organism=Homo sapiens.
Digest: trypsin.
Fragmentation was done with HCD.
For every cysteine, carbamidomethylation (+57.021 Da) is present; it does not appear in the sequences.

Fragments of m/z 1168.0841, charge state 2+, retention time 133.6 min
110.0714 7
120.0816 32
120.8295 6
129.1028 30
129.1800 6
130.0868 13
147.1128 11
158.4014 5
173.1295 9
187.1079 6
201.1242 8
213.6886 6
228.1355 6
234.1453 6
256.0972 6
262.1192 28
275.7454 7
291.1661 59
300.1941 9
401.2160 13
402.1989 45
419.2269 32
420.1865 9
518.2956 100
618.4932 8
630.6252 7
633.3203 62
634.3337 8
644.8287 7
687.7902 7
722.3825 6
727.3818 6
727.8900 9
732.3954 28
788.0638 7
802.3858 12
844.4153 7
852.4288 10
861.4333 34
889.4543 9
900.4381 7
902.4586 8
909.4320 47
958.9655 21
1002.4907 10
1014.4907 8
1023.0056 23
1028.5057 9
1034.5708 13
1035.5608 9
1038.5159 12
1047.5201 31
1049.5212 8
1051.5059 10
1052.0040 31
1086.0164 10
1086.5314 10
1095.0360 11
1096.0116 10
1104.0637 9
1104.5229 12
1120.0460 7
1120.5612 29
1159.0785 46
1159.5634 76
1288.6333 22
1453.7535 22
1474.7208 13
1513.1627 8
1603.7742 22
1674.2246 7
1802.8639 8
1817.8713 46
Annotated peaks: 147.1128 (y1 +K), 234.1453 (y2 +S), 291.1661 (y3 +G), 419.2269 (y4 +Q), 518.2956 (y5 +V), 633.3203 (y6 +D), 732.3954 (y7 +V), 861.4333 (y8 +E), 1047.5201 (y9 +W), 1453.7535 (y12 +RHL), 727.3818 (y12(2+)), 1802.8639 (y15 +AYD), 262.1192 (b2 +FN), 420.1865 (b4 +AS), 1038.5159 (b9), 1288.6333 (b11 +HL), 644.8287 (b11(2+)), 1474.7208 (b12 +W), 1603.7742 (b13 +E), 802.3858 (b13(2+)), 1817.8713 (b15 +VD), 909.4320 (b15(2+)), 958.9655 (b16(2+) +V), 1023.0056 (b17(2+) +Q), 1051.5059 (b18(2+) +G), 1095.0360 (b19(2+) +S), 129.1028 (y1-18), 130.0868 (y1-17), 401.2160 (y4-18), 402.1989 (y4-17), 844.4153 (y8-17), 1028.5057 (y18-18(2+)), 900.4381 (b15-18(2+)), 1014.4907 (b17-17(2+)), 1086.0164 (b19-18(2+)), 1086.5314 (b19-17(2+)), 1159.0785 (precursor-18(2+)), 1159.5634 (precursor-17(2+)), 173.1295 (int SI-28), 201.1242 (int SI), 228.1355 (int VQ), 110.0714 (H immonium), 120.0816 (F immonium), 727.8900 (y12(2+) isotope)
Interpretation: FNASIAYDRHLWEVDVQGSK, probability 0.99
Formula: C105H155N29O32; Calculated mass: 2334.1393 Da; Precursor mass error: +6.1 ppm; Matched intensity: 79%; Backbone bonds with an ion: 14 of 19; Protein match: Argininosuccinate lyase (ASL, P04424); Protein's organism: Homo sapiens; Precursor neutral mass: 2334.154 Da